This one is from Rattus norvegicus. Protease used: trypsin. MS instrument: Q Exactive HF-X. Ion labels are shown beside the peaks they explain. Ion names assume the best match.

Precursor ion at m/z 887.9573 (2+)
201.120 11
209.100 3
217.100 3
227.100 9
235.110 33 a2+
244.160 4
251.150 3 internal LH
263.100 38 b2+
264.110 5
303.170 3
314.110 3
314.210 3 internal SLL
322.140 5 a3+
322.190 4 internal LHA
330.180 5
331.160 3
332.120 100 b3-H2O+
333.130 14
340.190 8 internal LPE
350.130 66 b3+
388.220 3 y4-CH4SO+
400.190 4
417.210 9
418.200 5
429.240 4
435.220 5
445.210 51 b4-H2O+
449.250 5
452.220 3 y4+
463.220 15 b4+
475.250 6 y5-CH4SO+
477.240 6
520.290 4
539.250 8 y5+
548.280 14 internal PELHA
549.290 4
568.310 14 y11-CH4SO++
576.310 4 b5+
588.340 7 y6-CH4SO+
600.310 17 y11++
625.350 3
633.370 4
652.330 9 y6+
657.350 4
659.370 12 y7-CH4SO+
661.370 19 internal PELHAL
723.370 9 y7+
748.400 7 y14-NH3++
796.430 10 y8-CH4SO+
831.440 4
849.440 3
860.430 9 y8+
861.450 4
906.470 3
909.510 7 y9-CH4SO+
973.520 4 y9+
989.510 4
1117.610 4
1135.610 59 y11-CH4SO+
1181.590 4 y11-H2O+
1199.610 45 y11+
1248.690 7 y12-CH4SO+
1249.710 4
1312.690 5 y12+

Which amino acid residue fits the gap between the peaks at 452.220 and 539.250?
Subtraction gives 87.030, which matches the residue mass of serine (S) (87.032).

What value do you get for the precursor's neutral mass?
Result 1773.900 Da; calc: (m/z − 1.00728) × 2.

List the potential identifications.
DFSLLPELHALSTGM(ox)K
Match confidence: 99%
Also possible: n/a

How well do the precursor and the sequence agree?
m/z (calc) = 887.9558; error = +1.6 ppm.

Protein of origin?
Peroxisomal acyl-coenzyme A oxidase 2 (Acox2, P97562), residues 379 to 394.

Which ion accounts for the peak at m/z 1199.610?
The m/z 1199.610 peak is y11+, meaning the last 11 residues (PELHALSTGMK), charge 1+.